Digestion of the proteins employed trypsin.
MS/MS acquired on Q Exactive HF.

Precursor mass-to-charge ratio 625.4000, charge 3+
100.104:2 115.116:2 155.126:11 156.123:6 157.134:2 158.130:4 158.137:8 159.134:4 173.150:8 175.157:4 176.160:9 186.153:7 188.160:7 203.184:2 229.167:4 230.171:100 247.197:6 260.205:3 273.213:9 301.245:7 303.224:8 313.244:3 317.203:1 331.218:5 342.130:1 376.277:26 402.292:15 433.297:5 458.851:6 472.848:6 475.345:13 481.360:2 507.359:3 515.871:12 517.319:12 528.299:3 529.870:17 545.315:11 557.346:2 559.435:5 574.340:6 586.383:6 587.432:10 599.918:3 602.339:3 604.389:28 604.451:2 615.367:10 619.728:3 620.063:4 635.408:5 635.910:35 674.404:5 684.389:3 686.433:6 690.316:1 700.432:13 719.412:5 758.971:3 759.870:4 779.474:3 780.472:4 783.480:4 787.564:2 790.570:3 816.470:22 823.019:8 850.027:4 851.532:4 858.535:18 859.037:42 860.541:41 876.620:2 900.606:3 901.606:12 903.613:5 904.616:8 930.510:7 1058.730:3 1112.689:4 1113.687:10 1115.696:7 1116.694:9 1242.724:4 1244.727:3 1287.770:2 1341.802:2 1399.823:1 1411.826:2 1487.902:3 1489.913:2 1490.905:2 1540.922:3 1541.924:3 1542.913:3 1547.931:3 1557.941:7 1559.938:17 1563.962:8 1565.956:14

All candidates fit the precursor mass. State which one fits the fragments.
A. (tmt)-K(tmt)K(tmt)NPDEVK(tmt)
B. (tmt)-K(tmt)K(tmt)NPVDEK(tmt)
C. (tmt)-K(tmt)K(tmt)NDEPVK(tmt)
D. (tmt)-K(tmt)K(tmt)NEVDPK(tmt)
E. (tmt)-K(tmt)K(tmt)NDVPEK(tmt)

Answer: A

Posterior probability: 0.90
Peak annotations: cleaved tag (230.171) | internal PDE (342.130) | y1 (376.277) | b2(2+) (472.848) | y2 (475.345) | b3(2+) (529.870) | a1 (559.435) | y3-H2O (586.383) | b1 (587.432) | y3 (604.389) | parent-NH3(3+) (619.728) | parent-NH3(3+) M+1 (620.063) | b5(2+) (635.910) | internal K(tmt)NPD (684.389) | b6(2+) (700.432) | y4 (719.412) | y5 (816.470) | y6 (930.510) | b3 (1058.730) | y7 (1287.770)